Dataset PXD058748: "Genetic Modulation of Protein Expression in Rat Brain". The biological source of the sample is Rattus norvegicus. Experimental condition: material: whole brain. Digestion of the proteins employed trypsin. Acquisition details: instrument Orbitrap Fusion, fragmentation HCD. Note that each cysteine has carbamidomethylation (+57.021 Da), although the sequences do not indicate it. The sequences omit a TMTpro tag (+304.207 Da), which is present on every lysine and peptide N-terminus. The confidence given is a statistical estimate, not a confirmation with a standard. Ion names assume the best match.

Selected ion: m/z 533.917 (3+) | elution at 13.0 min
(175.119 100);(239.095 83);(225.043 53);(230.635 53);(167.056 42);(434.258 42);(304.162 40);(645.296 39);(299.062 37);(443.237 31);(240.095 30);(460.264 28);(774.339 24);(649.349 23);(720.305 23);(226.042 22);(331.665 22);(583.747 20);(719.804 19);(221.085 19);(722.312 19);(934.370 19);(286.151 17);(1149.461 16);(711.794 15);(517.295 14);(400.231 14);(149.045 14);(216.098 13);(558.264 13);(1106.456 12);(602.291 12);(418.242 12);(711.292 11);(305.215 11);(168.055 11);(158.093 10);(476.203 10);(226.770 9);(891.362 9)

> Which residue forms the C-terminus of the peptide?
R (arginine).

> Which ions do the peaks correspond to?
175.119: y1 +R | 304.162: y2 +E | 460.264: y3 +R | 230.635: y3²⁺ | 331.665: y5²⁺ +SD | 476.203: y7²⁺ +CE | 583.747: y9²⁺ +TN | 434.258: b1 +E | 649.349: b3 +TN | 158.093: y1-NH3 | 286.151: y2-H2O | 443.237: y3-NH3 | 558.264: y4-NH3 | 645.296: y5-NH3 | 774.339: y6-NH3 | 934.370: y7-NH3 | 1149.461: y9-NH3 | 517.295: b2-H2O | 216.098: int(TN) | 305.215: cleaved tag

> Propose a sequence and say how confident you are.
1) ETNCESDRER - firm

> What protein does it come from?
E3 ubiquitin-protein ligase HUWE1 (Huwe1, P51593), residues 3435 to 3444; the same sequence is also encoded elsewhere (other genes: 1).

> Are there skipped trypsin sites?
1, C-terminal to R8.

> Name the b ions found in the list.
b1 and b3.